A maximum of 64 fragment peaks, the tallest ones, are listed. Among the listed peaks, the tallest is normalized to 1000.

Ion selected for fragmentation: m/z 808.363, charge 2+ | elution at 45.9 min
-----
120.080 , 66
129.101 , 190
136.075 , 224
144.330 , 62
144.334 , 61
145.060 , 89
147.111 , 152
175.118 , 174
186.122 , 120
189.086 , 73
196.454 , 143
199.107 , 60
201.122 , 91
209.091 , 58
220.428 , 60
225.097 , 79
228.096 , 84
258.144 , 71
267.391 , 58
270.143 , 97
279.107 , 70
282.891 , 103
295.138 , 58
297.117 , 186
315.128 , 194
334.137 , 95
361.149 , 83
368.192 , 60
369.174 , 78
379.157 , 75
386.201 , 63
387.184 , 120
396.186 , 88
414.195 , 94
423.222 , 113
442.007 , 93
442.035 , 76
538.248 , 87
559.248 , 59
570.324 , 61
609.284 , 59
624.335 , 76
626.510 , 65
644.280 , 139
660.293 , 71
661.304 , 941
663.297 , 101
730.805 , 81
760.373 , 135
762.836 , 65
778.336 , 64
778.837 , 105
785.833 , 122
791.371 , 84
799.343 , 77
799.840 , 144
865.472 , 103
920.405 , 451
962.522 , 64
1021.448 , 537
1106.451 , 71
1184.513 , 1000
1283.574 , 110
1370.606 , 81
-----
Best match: GSTSVYTC(+57.02)VPC(+57.02)TQR 99%
PTMs: carbamidomethylation on C8 and carbamidomethylation on C11
Formula: C65H106N20O24S2
Explained intensity: 53%
Bond coverage: 9 of 13
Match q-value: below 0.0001
Organism: Sparus aurata
Observed mass: 1614.711 Da
Residues whose order the peaks leave open: G1-S2, P10-Q13
Labelled peaks:
-----
120.080 , 66 "unassigned"
129.101 , 190 "unassigned"
136.075 , 224 "imm(Y)"
144.330 , 62 "unassigned"
144.334 , 61 "unassigned"
145.060 , 89 "b2"
147.111 , 152 "unassigned"
175.118 , 174 "y1"
186.122 , 120 "unassigned"
189.086 , 73 "int(ST)"
196.454 , 143 "unassigned"
199.107 , 60 "unassigned"
201.122 , 91 "unassigned"
209.091 , 58 "unassigned"
220.428 , 60 "unassigned"
225.097 , 79 "unassigned"
228.096 , 84 "b3-H2O"
258.144 , 71 "unassigned"
267.391 , 58 "unassigned"
270.143 , 97 "unassigned"
279.107 , 70 "unassigned"
282.891 , 103 "unassigned"
295.138 , 58 "unassigned"
297.117 , 186 "unassigned"
315.128 , 194 "b4-H2O"
334.137 , 95 "unassigned"
361.149 , 83 "int(TC(+57.02)V)"
368.192 , 60 "unassigned"
369.174 , 78 "unassigned"
379.157 , 75 "unassigned"
386.201 , 63 "unassigned"
387.184 , 120 "unassigned"
396.186 , 88 "unassigned"
414.195 , 94 "b5-H2O"
423.222 , 113 "unassigned"
442.007 , 93 "unassigned"
442.035 , 76 "unassigned"
538.248 , 87 "unassigned"
559.248 , 59 "unassigned"
570.324 , 61 "unassigned"
609.284 , 59 "unassigned"
624.335 , 76 "unassigned"
626.510 , 65 "unassigned"
644.280 , 139 "y5-NH3"
660.293 , 71 "unassigned"
661.304 , 941 "y5"
663.297 , 101 "unassigned"
730.805 , 81 "unassigned"
760.373 , 135 "y6"
762.836 , 65 "unassigned"
778.336 , 64 "unassigned"
778.837 , 105 "unassigned"
785.833 , 122 "unassigned"
791.371 , 84 "unassigned"
799.343 , 77 "unassigned"
799.840 , 144 "precursor-NH3^2+"
865.472 , 103 "unassigned"
920.405 , 451 "y7"
962.522 , 64 "unassigned"
1021.448 , 537 "y8"
1106.451 , 71 "unassigned"
1184.513 , 1000 "y9"
1283.574 , 110 "y10"
1370.606 , 81 "y11"
-----

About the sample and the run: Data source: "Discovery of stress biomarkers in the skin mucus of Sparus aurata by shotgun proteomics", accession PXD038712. The sample analysed here came from Sparus aurata. Sample details: material: skin mucus; treatment: repeated net-handling. Digestion: trypsin. Instrument for these spectra: Q Exactive.